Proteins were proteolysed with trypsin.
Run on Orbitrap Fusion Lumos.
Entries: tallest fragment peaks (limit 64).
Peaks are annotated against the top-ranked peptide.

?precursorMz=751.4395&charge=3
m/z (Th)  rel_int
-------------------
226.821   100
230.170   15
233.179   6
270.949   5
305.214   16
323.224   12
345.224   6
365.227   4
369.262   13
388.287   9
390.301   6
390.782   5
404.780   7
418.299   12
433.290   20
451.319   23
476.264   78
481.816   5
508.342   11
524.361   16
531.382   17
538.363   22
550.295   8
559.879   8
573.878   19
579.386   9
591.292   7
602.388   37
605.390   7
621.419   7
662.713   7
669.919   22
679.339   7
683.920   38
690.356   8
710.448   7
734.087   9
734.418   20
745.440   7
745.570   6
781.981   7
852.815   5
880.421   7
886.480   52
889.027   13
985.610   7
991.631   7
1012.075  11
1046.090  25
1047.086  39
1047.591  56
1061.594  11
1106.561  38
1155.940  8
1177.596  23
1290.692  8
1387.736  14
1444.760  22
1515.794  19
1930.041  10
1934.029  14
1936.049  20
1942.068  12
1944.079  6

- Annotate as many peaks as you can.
  345.224 y(3) | 476.264 y(4) | 591.292 y(5) | 690.356 y(6) | 886.480 y(8) | 1106.561 y(10) | 1177.596 y(11) | 1290.692 y(12) | 1387.736 y(13) | 1444.760 y(14) | 1515.794 y(15) | 369.262 b(1)^2 | 404.780 b(2)^2 | 433.290 b(3)^2 | 481.816 b(4)^2 | 538.363 b(5)^2 | 573.878 b(6)^2 | 602.388 b(7)^2 | 683.920 b(8)^2 | 781.981 b(10)^2 | 889.027 b(12)^2 | 745.440 precursor-18^3 | 305.214 tag ion

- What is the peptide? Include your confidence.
  (tmtpro)-K(tmtpro)AGPLAGYPVVDMGIR - very strong, 99%

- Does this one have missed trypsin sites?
  Yes, 1; the enzyme did not cut after K1.

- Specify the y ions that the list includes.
  y3, y4, y5, y6, y8, y10, y11, y12, y13, y14 and y15.

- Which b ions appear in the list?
  b1, b2, b3, b4, b5, b6, b7, b8, b10 and b12.